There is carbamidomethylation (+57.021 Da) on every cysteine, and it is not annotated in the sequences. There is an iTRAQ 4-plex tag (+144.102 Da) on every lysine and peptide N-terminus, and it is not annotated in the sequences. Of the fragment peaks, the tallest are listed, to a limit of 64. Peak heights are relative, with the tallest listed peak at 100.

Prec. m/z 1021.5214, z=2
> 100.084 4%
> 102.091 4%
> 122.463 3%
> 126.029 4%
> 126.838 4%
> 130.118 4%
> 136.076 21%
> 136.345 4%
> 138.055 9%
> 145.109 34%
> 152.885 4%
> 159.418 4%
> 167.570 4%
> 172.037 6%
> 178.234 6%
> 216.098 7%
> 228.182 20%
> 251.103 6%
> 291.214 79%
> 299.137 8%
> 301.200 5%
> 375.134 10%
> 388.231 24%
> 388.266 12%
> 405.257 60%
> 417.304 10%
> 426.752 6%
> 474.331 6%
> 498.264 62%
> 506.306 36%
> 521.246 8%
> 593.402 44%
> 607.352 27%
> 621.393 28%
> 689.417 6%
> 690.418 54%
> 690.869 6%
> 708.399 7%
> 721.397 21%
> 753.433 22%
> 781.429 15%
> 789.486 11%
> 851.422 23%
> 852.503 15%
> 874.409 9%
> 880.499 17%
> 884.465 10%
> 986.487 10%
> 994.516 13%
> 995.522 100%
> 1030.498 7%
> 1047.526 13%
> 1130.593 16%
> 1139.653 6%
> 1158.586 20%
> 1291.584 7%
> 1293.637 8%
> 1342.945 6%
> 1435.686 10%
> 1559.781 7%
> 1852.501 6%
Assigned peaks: immonium Y 136.08, tag ion 145.11, int NT 216.10, y1 291.21, int CVD 375.13, y2-NH3 388.23, y2 405.26, b1 417.30, b2 474.33, b6(2+) 498.26, y3 506.31, a3 593.40, y4 607.35, b3 621.39, y5 721.40, a4 753.43, b4 781.43, a5 852.50, b5 880.50, y6 884.47, b6 995.52, y7-NH3 1030.50, y7 1047.53, a7 1130.59, b7 1158.59, b9 1435.69
Rank 1: KGFCVDYYNTTNK (99%)
Elemental formula: C83[13C]9H140N21[15N]3O26S | Calculated monoisotopic mass: 2041.0304 Da | Mass error: -1.1 ppm | Bond coverage: 12 of 12 | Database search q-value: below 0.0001 | Protein match: A-kinase anchor protein 3 (Akap3, O88987) | Protein positions: 80-92 | Taxon: Mus musculus | Precursor neutral mass: 2041.028 Da

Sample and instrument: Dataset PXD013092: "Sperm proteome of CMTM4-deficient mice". Source species: Mus musculus. The sample: material: sperm; itraq mix: Cmtm4 knockout and wild type. The protease used was trypsin. Data acquired on Q Exactive.